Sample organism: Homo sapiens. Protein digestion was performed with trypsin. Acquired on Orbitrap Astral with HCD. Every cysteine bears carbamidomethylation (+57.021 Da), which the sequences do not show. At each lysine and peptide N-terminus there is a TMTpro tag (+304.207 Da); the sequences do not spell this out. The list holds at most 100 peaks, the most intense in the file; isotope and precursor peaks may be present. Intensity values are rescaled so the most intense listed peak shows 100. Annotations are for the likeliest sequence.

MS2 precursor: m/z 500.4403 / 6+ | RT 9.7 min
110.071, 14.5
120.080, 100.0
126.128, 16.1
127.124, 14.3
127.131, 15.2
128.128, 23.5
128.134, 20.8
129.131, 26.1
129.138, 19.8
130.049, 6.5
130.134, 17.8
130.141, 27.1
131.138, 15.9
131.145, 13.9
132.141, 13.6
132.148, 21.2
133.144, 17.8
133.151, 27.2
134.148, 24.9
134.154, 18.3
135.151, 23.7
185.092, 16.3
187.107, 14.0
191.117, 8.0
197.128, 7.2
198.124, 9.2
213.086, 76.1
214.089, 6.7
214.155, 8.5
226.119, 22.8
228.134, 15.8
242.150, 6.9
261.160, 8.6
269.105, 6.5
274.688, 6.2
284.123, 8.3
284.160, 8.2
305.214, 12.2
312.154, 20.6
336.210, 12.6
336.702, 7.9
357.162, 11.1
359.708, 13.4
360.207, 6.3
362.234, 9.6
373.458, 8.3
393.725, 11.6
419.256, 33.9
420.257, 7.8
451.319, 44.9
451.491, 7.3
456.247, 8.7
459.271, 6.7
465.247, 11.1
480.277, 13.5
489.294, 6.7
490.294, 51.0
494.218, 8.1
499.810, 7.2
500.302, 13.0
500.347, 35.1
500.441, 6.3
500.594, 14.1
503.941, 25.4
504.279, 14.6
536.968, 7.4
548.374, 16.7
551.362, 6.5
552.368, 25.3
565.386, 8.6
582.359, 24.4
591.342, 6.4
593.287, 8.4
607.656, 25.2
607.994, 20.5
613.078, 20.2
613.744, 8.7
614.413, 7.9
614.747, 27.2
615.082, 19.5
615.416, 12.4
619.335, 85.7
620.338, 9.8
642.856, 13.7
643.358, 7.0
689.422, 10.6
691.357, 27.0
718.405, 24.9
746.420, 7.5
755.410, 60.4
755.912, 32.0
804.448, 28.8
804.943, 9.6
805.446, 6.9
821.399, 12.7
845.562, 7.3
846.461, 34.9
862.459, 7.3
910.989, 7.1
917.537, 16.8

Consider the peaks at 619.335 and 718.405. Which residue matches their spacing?
A residue mass of 99.068, that of valine (V), matches the observed gap of 99.070.

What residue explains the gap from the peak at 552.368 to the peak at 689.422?
The difference is 137.054, which corresponds to histidine (H), residue mass 137.059.

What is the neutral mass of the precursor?
The m/z less the proton mass (1.00728), all multiplied by 6, is 2996.598 Da.

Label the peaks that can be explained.
- 451.319: y(1) +K
- 552.368: y(2) +T
- 689.422: y(3) +H
- 804.448: y(4) +D
- 917.537: y(5) +I
- 459.271: y(5)^2
- 642.856: y(8)^2 +MHV
- 755.410: y(10)^2 +PQ
- 503.941: y(10)^3
- 536.968: y(11)^3 +V
- 862.459: y(12)^2 +D
- 910.989: y(13)^2 +P
- 607.656: y(13)^3
- 362.234: b(1) +G
- 419.256: b(2) +G
- 490.294: b(3) +A
- 619.335: b(4) +E
- 718.405: b(5) +V
- 846.461: b(6) +Q
- 336.210: y(3)-18^2
- 336.702: y(3)-17^2
- 393.725: y(4)-18^2
- 591.342: a(4)
- 500.441: p^6
- 185.092: internal PD-28
- 197.128: internal VP
- 198.124: internal PQ-28
- 213.086: internal PD
- 214.155: internal QI-28
- 226.119: internal PQ
- 228.134: internal VQ
- 242.150: internal QI
- 261.160: internal IF
- 269.105: internal MH
- 284.123: internal APD
- 312.154: internal PDV
- 465.247: internal HVID
- 494.218: internal PQMH
- 593.287: internal PQMHV
- 110.071: immonium H
- 120.080: immonium F
- 305.214: cleaved tag
- 126.128: reporter
- 127.124: reporter
- 127.131: reporter
- 128.128: reporter
- 128.134: reporter
- 129.131: reporter
- 129.138: reporter
- 130.134: reporter
- 130.141: reporter
- 131.138: reporter
- 131.145: reporter
- 132.141: reporter
- 132.148: reporter
- 133.144: reporter
- 133.151: reporter
- 134.148: reporter
- 134.154: reporter
- 135.151: reporter
- 214.089: internal PD 13C
- 420.257: b(2) 13C
- 504.279: y(10)^3 13C
- 607.994: y(13)^3 13C
- 620.338: b(4) 13C
- 643.358: y(8)^2 13C
- 755.912: y(10)^2 13C
- 805.446: y(4) 13C

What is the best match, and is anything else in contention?
GGAEVQIFAPDVPQMHVIDHTK
ID confidence: 99%

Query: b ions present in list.
b1, b2, b3, b4, b5 and b6.

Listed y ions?
y1, y2, y3, y4, y5, y8, y10, y11, y12 and y13.

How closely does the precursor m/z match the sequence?
The expected m/z is 500.4413, making the error -1.9 ppm.

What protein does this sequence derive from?
Glutamine amidotransferase-like class 1 domain-containing protein 3, mitochondrial (GATD3, P0DPI2), residues 73 to 94.